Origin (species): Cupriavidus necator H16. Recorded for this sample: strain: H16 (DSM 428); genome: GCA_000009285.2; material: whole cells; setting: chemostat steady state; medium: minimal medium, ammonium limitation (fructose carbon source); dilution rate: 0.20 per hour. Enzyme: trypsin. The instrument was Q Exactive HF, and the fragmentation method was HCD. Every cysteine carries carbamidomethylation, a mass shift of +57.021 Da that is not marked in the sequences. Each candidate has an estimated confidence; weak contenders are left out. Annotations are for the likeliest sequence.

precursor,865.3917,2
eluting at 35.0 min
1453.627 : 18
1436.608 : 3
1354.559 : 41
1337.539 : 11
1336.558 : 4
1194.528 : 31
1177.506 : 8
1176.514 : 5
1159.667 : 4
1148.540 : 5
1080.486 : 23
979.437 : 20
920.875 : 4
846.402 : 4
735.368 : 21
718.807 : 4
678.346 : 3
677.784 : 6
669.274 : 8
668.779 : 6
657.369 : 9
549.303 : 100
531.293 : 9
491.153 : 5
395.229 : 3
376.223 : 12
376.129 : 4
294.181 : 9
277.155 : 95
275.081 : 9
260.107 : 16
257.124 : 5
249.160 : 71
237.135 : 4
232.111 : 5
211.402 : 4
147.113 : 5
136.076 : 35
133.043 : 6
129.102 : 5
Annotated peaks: 147.113 y1 +K; 294.181 y2 +F; 395.229 y3 +T; 549.303 y5 +PG; 678.346 y6 +E; 735.368 y7 +G; 979.437 y9 +DE; 1080.486 y10 +T; 1194.528 y11 +N; 1354.559 y12 +C; 677.784 y12++; 1453.627 y13 +V; 277.155 b2 +YL; 376.223 b3 +V; 1436.608 b13; 129.102 y1-H2O; 531.293 y5-H2O; 846.402 y8-H2O; 1176.514 y11-H2O; 1177.506 y11-NH3; 1336.558 y12-H2O; 1337.539 y12-NH3; 668.779 y12-H2O++; 669.274 y12-NH3++; 718.807 y13-NH3++; 249.160 a2; 232.111 internal-VC-CO; 260.107 internal-VC; 275.081 internal-CN; 376.129 internal-CNT; 491.153 internal-CNTD; 133.043 immonium C(cam); 136.076 immonium Y
Sequence: YLVCNTDEGEPGTFK (confident, 99%)
PTMs: only the fixed ones | Calculated monoisotopic mass: 1728.7665 Da | Precursor mass error: +1.4 ppm | Explained intensity: 95% | Protein: NADH-quinone oxidoreductase subunit F (nuoF, Q0KCS5) | Precursor neutral mass: 1728.769 Da